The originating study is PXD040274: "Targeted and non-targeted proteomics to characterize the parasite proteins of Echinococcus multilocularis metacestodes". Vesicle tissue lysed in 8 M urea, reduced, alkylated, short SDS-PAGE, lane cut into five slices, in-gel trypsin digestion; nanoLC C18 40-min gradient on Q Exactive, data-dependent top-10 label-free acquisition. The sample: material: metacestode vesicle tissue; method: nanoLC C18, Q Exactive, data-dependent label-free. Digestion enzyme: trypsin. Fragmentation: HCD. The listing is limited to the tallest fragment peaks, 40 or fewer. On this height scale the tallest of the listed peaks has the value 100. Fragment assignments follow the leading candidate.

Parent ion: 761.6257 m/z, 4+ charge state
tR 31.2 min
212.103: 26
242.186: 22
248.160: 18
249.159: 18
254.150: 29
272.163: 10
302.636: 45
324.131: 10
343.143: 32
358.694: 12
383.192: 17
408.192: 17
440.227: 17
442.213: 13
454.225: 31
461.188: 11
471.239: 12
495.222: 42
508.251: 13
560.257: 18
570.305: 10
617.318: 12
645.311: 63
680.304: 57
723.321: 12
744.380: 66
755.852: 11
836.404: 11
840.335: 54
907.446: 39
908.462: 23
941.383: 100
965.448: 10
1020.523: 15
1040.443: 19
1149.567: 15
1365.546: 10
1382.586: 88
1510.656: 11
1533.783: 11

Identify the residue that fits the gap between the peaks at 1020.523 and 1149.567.
The gap comes to 129.044. The residue that fits is glutamate (E), residue mass 129.043.

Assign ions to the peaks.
{"212.103": "internal-PN", "242.186": "internal-LK", "248.160": "y2", "254.150": "internal-GTL-H2O", "272.163": "internal-GTL", "324.131": "internal-ADH", "343.143": "internal-PNM", "408.192": "y3", "442.213": "internal-PNMV", "454.225": "b8++", "461.188": "internal-ADHH", "471.239": "internal-KPNM", "495.222": "y4", "508.251": "b5", "617.318": "a6", "645.311": "b6", "680.304": "y6", "744.380": "b7", "755.852": "y13++", "840.335": "y7", "907.446": "b8", "941.383": "y8", "1020.523": "b9", "1040.443": "y9", "1149.567": "b10", "1365.546": "y12-NH3", "1382.586": "y12"}

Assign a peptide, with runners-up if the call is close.
ALADHHVYLEGTLLKPNMVTC[Carbamidomethyl]GQSC[Carbamidomethyl]TK
Confidence: very high

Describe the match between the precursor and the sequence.
The deviation from the calculated m/z of 761.6254 is +0.4 ppm.